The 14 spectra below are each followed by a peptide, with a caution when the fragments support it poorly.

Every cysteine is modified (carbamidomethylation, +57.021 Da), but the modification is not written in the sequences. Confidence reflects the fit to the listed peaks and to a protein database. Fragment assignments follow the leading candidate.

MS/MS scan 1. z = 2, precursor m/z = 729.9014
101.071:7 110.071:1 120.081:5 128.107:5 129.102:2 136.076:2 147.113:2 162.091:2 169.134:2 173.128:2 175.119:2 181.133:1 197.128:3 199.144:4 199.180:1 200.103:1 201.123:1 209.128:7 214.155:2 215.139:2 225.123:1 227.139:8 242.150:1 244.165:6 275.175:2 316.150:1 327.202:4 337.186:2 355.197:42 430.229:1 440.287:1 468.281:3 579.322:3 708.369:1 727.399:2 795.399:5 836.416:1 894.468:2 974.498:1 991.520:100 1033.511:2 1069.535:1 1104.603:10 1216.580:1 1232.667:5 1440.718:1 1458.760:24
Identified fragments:
175.119 → y1 +R
579.322 → y5
708.369 → y6 +E
795.399 → y7 +S
894.468 → y8 +V
991.520 → y9 +P
1104.603 → y10 +I
1232.667 → y11 +Q
227.139 → b2 +[+42.0106]-IA
355.197 → b3 +Q
468.281 → b4 +I
974.498 → y9-NH3
209.128 → b2-H2O
337.186 → b3-H2O
128.107 → a1
199.144 → a2
327.202 → a3
440.287 → a4
169.134 → internal PV-CO
197.128 → internal PV
200.103 → internal AQ
214.155 → internal QI-CO
242.150 → internal QI
316.150 → internal VSE
101.071 → immonium Q
136.076 → immonium Y
Top hit: [+42.0106]-IAQIPVSEAYLGR
Assignment confidence: 85%
Also possible: other 15%
Theoretical neutral mass: 1457.7878 Da; Neutral mass: 1457.788 Da

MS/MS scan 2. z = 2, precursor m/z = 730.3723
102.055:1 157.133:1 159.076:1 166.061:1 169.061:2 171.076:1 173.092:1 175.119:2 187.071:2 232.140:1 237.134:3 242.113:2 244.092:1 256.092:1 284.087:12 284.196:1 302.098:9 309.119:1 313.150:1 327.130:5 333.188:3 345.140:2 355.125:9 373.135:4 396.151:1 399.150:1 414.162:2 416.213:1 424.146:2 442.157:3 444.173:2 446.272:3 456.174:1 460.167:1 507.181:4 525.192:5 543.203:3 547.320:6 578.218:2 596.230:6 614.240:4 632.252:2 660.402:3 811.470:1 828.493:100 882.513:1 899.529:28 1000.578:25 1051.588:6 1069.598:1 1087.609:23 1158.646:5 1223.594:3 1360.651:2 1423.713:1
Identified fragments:
175.119 → y1 +R
232.140 → y2 +G
333.188 → y3 +T
446.272 → y4 +L
547.320 → y5 +T
660.402 → y6 +L
828.493 → y8 +PA
899.529 → y9 +A
1000.578 → y10 +T
1087.609 → y11 +S
1158.646 → y12 +A
187.071 → b2 +EG
302.098 → b3 +D
373.135 → b4 +A
460.167 → b5 +S
632.252 → b7 +TA
811.470 → y8-NH3
1069.598 → y11-H2O
169.061 → b2-H2O
284.087 → b3-H2O
355.125 → b4-H2O
442.157 → b5-H2O
543.203 → b6-H2O
614.240 → b7-H2O
102.055 → a1
159.076 → a2
345.140 → a4
173.092 → internal TA
244.092 → internal GDA
Top hit: EGDASTAPALTLTGR
Assignment confidence: 75%
Also possible: other 25%
Neutral mass: 1458.730 Da

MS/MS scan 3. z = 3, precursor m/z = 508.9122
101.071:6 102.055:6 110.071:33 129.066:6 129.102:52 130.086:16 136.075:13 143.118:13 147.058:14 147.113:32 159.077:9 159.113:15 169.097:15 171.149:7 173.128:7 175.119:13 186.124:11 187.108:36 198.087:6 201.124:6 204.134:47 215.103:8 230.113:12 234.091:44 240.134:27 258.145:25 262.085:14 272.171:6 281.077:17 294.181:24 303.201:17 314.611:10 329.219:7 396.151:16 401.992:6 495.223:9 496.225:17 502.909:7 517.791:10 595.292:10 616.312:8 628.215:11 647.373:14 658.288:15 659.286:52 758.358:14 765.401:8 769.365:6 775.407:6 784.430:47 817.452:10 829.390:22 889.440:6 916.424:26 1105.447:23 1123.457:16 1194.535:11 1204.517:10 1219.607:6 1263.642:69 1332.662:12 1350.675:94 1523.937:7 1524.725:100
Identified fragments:
147.113 → y1 +K
204.134 → y2 +G
303.201 → y3 +V
647.373 → y7
784.430 → y8 +H
517.791 → y10^2 +HI
1263.642 → y13 +GGD
1350.675 → y14 +S
262.085 → b2 +[+43.0058]-MS
628.215 → b6
314.611 → b6^2
1123.457 → b11
129.102 → y1-H2O
130.086 → y1-NH3
186.124 → y2-H2O
187.108 → y2-NH3
1332.662 → y14-H2O
1105.447 → b11-H2O
1204.517 → b12-H2O
147.058 → a1
234.091 → a2
502.909 → precursor-H2O^3
1524.725 → precursor
159.077 → internal GT
173.128 → internal TV-CO
201.124 → internal TV
240.134 → internal GTV-H2O
258.145 → internal GTV
110.071 → immonium H
Top hit: [+43.0058]-MSGGDHIHSGTVVGK
Assignment confidence: 85%
Also possible: other 15%
Theoretical neutral mass: 1523.7151 Da; Neutral mass: 1523.715 Da

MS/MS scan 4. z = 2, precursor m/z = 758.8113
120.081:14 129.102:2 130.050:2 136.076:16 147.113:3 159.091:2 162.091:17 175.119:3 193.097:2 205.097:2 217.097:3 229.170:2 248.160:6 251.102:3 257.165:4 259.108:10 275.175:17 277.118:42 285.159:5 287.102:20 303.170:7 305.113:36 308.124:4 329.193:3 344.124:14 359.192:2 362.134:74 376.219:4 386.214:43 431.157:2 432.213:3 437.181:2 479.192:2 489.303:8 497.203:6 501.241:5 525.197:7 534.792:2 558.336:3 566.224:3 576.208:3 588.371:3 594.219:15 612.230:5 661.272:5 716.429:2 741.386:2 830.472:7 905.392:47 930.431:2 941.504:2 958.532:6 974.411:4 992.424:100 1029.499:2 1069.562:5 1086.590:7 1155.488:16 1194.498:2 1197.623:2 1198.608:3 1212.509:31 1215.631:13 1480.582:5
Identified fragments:
175.119 → y1 +R
329.193 → y3 +PG
386.214 → y4 +G
501.241 → y5 +D
661.272 → y6 +C
905.392 → y8 +FP
992.424 → y9 +S
1155.488 → y10 +Y
1212.509 → y11 +G
305.113 → b2 +[+42.0106]-DF
362.134 → b3 +G
525.197 → b4 +Y
612.230 → b5 +S
974.411 → y9-H2O
1194.498 → y11-H2O
287.102 → b2-H2O
344.124 → b3-H2O
594.219 → b5-H2O
130.050 → a1
277.118 → a2
497.203 → a4
205.097 → internal FG
251.102 → internal YS
308.124 → internal GYS
120.081 → immonium F
136.076 → immonium Y
Top hit: [+42.0106]-DFGYSFPCDGPGR
Assignment confidence: 75%
Also possible: other 25%
Neutral mass: 1515.608 Da

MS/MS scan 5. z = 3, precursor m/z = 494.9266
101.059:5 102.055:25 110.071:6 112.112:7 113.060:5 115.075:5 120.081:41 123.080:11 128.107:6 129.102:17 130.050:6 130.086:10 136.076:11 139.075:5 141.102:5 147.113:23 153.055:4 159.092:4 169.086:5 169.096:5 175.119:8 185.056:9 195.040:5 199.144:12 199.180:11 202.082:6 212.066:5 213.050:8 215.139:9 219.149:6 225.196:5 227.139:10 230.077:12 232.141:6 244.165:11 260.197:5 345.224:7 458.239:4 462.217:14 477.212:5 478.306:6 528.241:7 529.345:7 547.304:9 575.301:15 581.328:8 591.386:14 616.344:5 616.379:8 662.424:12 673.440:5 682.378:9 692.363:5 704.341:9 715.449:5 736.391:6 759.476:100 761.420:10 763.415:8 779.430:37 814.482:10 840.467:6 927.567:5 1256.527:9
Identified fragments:
147.113 → y1 +K
581.328 → y5
682.378 → y6 +T
779.430 → y7 +P
462.217 → b3 +[+26.0157]-KFC
575.301 → b4 +L
704.341 → b5 +E
129.102 → y1-H2O
130.086 → y1-NH3
761.420 → y7-H2O
547.304 → a4
102.055 → immonium E
120.081 → immonium F
Top hit: [+26.0157]-KFCLEPTSFTVK
Assignment confidence: 50%
Also possible: other 50%
Neutral mass: 1481.758 Da

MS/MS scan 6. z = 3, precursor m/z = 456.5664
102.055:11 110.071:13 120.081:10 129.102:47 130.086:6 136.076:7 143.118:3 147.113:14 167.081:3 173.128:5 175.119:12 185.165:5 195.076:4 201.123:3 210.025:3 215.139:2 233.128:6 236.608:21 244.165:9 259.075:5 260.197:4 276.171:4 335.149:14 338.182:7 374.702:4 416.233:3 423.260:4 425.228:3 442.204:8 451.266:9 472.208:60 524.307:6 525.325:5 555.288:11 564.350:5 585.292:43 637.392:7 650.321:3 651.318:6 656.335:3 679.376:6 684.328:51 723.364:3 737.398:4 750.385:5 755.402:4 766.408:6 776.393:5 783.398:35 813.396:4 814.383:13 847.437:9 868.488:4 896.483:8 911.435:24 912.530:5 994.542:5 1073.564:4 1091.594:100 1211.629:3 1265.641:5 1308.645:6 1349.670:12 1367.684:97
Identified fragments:
175.119 → y1 +R
335.149 → y2 +C
472.208 → y3 +H
236.608 → y3^2
585.292 → y4 +I
813.396 → y6 +EV
1211.629 → y9 +REL
442.204 → b3 +[+42.0106]-NRE
555.288 → b4 +L
684.328 → b5 +E
783.398 → b6 +V
896.483 → b7 +I
656.335 → a5
755.402 → a6
868.488 → a7
1367.684 → precursor
102.055 → immonium E
110.071 → immonium H
Top hit: [+42.0106]-NRELEVIHCR
Assignment confidence: 55%
Also possible: other 45%
Neutral mass: 1366.677 Da

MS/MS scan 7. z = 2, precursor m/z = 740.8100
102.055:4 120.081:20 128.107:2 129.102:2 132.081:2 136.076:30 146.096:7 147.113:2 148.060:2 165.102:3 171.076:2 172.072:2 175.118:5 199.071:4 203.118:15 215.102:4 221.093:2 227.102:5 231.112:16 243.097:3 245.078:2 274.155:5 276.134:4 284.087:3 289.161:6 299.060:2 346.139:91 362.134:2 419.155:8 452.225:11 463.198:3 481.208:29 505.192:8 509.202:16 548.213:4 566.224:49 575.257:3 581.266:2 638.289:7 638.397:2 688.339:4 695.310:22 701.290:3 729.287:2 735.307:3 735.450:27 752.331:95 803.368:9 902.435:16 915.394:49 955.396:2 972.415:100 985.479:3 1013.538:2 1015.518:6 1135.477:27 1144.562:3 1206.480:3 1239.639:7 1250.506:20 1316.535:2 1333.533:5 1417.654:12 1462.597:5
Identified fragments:
175.118 → y1 +R
289.161 → y3 +GG
452.225 → y4 +Y
581.266 → y5 +E
638.289 → y6 +G
695.310 → y7 +G
752.331 → y8 +G
915.394 → y9 +Y
972.415 → y10 +G
1135.477 → y11 +Y
1250.506 → y12 +D
231.112 → b2 +[+26.0157]-FG
346.139 → b3 +D
509.202 → b4 +Y
566.224 → b5 +G
729.287 → b6 +Y
735.307 → y8-NH3
955.396 → y10-NH3
548.213 → b5-H2O
146.096 → a1
203.118 → a2
481.208 → a4
701.290 → a6
172.072 → internal GGG
221.093 → internal YG
102.055 → immonium E
120.081 → immonium F
136.076 → immonium Y
Top hit: [+26.0157]-FGDYGYGGGEYGGR
Assignment confidence: 80%
Also possible: other 20%
Neutral mass: 1479.605 Da

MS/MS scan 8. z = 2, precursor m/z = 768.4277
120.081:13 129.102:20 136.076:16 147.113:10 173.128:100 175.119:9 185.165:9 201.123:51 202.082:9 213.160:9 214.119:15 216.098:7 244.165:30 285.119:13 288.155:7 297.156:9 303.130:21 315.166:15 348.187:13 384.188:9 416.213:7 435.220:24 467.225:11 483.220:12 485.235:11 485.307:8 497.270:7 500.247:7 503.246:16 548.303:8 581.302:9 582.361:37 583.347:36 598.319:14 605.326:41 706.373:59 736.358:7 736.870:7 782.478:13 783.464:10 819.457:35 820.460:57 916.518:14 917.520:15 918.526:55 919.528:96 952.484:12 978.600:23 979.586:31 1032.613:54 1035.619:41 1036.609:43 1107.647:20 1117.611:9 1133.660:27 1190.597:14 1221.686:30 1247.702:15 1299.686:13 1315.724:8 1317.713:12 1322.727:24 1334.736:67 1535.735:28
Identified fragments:
147.113 → y1 +K
244.165 → y2 +P
583.347 → y5 +PQ[+0.9840]L
783.464 → y7 +TV
979.586 → y9 +PV
1036.609 → y10 +G
1107.647 → y11 +A
1221.686 → y12 +N
1322.727 → y13 +T
214.119 → b3 +GGV
315.166 → b4 +T
500.247 → b6 +NA
129.102 → y1-H2O
297.156 → b4-H2O
483.220 → b6-NH3
736.358 → b9-NH3
Top hit: GGVTNAGPVTVPQ[+0.9840]LPK
Assignment confidence: 35%
Also possible: other 65%
Neutral mass: 1534.841 Da

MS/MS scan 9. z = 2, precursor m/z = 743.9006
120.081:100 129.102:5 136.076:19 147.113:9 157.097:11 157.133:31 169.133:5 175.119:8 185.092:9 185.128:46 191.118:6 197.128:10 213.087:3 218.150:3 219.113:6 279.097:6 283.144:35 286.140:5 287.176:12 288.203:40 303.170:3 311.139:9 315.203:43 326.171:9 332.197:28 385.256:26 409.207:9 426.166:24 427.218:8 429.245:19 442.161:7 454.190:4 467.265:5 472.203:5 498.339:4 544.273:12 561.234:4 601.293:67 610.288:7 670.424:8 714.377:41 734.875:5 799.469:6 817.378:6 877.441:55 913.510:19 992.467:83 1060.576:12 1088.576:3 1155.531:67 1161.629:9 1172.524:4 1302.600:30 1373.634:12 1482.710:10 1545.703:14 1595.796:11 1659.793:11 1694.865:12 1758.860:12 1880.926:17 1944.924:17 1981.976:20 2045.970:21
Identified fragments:
175.119 → y1 +R
288.203 → y2 +L
385.256 → y3 +P
498.339 → y4 +I
670.424 → y6 +TA
799.469 → y7 +E
913.510 → y8 +N
1060.576 → y9 +F
1161.629 → y10 +T
197.128 → b2 +[+26.0157]-LG
326.171 → b3 +E
427.218 → b4 +T
817.378 → b7 +FNE
409.207 → b4-H2O
169.133 → a2
120.081 → immonium F
Top hit: [+26.0157]-LGETFNETAIPLR
Assignment confidence: 85%
Also possible: other 15%
Theoretical neutral mass: 1485.7827 Da; Neutral mass: 1485.787 Da

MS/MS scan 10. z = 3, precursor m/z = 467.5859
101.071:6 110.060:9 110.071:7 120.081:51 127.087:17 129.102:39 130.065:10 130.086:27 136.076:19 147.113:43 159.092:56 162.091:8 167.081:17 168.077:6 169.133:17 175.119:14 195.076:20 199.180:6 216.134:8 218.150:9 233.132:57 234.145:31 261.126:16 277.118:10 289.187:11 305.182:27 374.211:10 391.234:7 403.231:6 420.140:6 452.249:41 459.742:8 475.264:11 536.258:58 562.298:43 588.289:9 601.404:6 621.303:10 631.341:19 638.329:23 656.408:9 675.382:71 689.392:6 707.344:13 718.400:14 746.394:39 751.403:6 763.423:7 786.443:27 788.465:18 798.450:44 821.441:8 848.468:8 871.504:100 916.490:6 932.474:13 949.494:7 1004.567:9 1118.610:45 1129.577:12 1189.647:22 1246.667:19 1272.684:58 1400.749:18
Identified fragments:
147.113 → y1 +K
234.145 → y2 +S
305.182 → y3 +A
452.249 → y4 +F
638.329 → y5 +W
848.468 → y7 +PL
1004.567 → y8 +R
1118.610 → y9 +N
1189.647 → y10 +A
1246.667 → y11 +G
763.423 → b7
949.494 → b8 +W
129.102 → y1-H2O
130.086 → y1-NH3
216.134 → y2-H2O
621.303 → y5-NH3
195.076 → b2-NH3
536.258 → b5-NH3
746.394 → b7-NH3
932.474 → b8-NH3
127.087 → a1
1400.749 → precursor
101.071 → immonium Q
120.081 → immonium F
159.092 → immonium W
Top hit: [+26.0157]-QGANRPLWFASK
Assignment confidence: 40%
Also possible: other 60%
Neutral mass: 1399.736 Da

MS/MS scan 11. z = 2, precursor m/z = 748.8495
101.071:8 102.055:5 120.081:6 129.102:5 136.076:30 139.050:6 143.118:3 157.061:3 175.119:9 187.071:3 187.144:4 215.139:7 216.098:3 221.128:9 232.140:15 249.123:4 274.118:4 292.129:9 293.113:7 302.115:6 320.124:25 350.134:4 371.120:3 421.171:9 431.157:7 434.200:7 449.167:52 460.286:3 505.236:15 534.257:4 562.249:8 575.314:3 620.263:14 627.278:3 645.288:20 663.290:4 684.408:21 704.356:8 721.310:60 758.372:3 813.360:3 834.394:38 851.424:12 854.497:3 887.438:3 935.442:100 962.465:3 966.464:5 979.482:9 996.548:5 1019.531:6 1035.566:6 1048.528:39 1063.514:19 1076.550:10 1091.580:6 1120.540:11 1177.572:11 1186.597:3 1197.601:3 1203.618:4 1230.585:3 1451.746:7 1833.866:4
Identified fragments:
175.119 → y1 +R
232.140 → y2 +G
434.200 → y4 +SD
505.236 → y5 +A
620.263 → y6 +D
721.310 → y7 +T
834.394 → y8 +I
935.442 → y9 +T
1048.528 → y10 +I
1177.572 → y11 +E
157.061 → b2 +[+42.0106]-GG
320.124 → b3 +Y
449.167 → b4 +E
562.249 → b5 +I
139.050 → b2-H2O
302.115 → b3-H2O
431.157 → b4-H2O
645.288 → b6-H2O
758.372 → b7-H2O
292.129 → a3
421.171 → a4
534.257 → a5
187.071 → internal DA
187.144 → internal IT-CO
215.139 → internal IT
293.113 → internal YE
350.134 → internal GYE
102.055 → immonium E
136.076 → immonium Y
Top hit: [+42.0106]-GGYEITITDASDGR
Assignment confidence: 75%
Also possible: other 25%
Neutral mass: 1495.684 Da

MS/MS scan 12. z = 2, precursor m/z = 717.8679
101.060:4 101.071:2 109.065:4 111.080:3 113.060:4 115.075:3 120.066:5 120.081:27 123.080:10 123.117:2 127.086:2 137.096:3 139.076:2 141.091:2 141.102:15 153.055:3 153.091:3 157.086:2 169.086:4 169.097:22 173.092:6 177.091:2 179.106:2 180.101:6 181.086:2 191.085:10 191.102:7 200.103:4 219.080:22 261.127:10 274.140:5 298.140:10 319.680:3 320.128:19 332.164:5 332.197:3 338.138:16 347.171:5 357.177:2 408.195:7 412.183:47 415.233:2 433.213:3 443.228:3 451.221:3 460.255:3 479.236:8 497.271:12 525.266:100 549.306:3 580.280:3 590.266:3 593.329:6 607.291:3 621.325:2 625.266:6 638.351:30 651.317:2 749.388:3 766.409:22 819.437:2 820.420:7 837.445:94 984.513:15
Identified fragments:
120.066 → y1 +T
191.102 → y2 +A
338.138 → y3 +M[+15.9949]
451.221 → y4 +I
169.097 → b2 +[+26.0157]-AA
298.140 → b3 +E
412.183 → b4 +N
525.266 → b5 +L
638.351 → b6 +I
766.409 → b7 +Q
837.445 → b8 +A
984.513 → b9 +F
173.092 → y2-H2O
274.140 → y3-CH4SO
320.128 → y3-H2O
433.213 → y4-H2O
580.280 → y5-H2O
651.317 → y6-H2O
621.325 → b6-NH3
749.388 → b7-NH3
819.437 → b8-H2O
820.420 → b8-NH3
141.102 → a2
497.271 → a5
191.085 → internal M[+15.9949]A-CO
200.103 → internal QA
219.080 → internal M[+15.9949]A
261.127 → internal IM[+15.9949]
332.164 → internal IM[+15.9949]A
332.197 → internal AFI
347.171 → internal QAF
357.177 → internal ENL
408.195 → internal FIM[+15.9949]
460.255 → internal IQAF
101.071 → immonium Q
120.081 → immonium F
Top hit: [+26.0157]-AAENLIQAFIM[+15.9949]AT
Assignment confidence: 90%
Theoretical neutral mass: 1433.7225 Da; Neutral mass: 1433.721 Da

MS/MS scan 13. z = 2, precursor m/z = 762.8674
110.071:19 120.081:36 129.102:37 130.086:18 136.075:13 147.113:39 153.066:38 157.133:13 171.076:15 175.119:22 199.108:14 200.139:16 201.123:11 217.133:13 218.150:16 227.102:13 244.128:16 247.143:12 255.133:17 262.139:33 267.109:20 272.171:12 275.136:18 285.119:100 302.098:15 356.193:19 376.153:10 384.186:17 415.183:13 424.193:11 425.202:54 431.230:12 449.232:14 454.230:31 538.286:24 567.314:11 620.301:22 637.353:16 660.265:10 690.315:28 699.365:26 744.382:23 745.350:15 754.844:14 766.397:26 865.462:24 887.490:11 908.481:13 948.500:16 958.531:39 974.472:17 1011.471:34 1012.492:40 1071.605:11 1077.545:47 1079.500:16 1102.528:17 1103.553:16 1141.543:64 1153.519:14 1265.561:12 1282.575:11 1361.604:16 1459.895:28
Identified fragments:
147.113 → y1 +K
262.139 → y2 +D
425.202 → y3 +Y
538.286 → y4 +I
637.353 → y5 +V
766.397 → y6 +E
865.462 → y7 +V
1012.492 → y8 +M[+15.9949]
1141.543 → y9 +E
171.076 → b2 +[+42.0106]-AG
285.119 → b3 +N
384.186 → b4 +V
660.265 → b6 +EM[+15.9949]
129.102 → y1-H2O
130.086 → y1-NH3
244.128 → y2-H2O
948.500 → y8-CH4SO
1077.545 → y9-CH4SO
153.066 → b2-H2O
267.109 → b3-H2O
356.193 → a4
376.153 → internal VEM[+15.9949]
136.075 → immonium Y
Top hit: [+42.0106]-AGNVEM[+15.9949]VEVIYDK
Assignment confidence: 85%
Also possible: other 15%
Theoretical neutral mass: 1523.7178 Da; Neutral mass: 1523.720 Da

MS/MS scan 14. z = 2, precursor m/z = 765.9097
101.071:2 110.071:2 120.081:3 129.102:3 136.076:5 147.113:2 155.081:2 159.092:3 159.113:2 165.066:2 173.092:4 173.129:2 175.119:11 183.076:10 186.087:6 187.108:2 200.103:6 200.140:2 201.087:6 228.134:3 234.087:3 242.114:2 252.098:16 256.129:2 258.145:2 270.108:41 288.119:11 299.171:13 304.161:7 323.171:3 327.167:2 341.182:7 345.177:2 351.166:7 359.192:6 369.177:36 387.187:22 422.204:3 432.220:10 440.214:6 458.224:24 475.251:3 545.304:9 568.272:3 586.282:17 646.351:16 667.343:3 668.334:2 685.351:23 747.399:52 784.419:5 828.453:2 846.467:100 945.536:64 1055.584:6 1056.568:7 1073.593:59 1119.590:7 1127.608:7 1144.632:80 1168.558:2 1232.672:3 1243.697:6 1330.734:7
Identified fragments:
175.119 → y1 +R
304.161 → y2 +E
432.220 → y3 +Q
545.304 → y4 +L
646.351 → y5 +T
747.399 → y6 +T
846.467 → y7 +V
945.536 → y8 +V
1073.593 → y9 +Q
1144.632 → y10 +A
1243.697 → y11 +V
1330.734 → y12 +S
201.087 → b2 +[+42.0106]-AS
288.119 → b3 +S
387.187 → b4 +V
458.224 → b5 +A
586.282 → b6 +Q
685.351 → b7 +V
784.419 → b8 +V
828.453 → y7-H2O
1055.584 → y9-H2O
1056.568 → y9-NH3
1127.608 → y10-NH3
183.076 → b2-H2O
270.108 → b3-H2O
369.177 → b4-H2O
440.214 → b5-H2O
568.272 → b6-H2O
667.343 → b7-H2O
173.092 → a2
359.192 → a4
159.113 → internal SV-CO
187.108 → internal SV
200.103 → internal AQ
200.140 → internal QV-CO
228.134 → internal QV
258.145 → internal SVA
299.171 → internal VAQ
345.177 → internal SSVA
101.071 → immonium Q
Top hit: [+42.0106]-ASSVAQVVTTLQER
Assignment confidence: 80%
Also possible: other 20%
Neutral mass: 1529.805 Da

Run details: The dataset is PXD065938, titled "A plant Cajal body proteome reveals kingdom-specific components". This one is from Nicotiana benthamiana. Formaldehyde-fixed leaves; FANS then FAPS of CoilinA-GFP particles, ultracentrifugation; or TurboID biotin labelling with streptavidin enrichment. SDS-PAGE in-gel digestion, C18 StageTips; nanoLC-MS/MS on Exploris 480 (top20 HCD) or Q Exactive HF (top7). Protease: trypsin. The software merged each recognised isotope cluster into one peak at charge 1.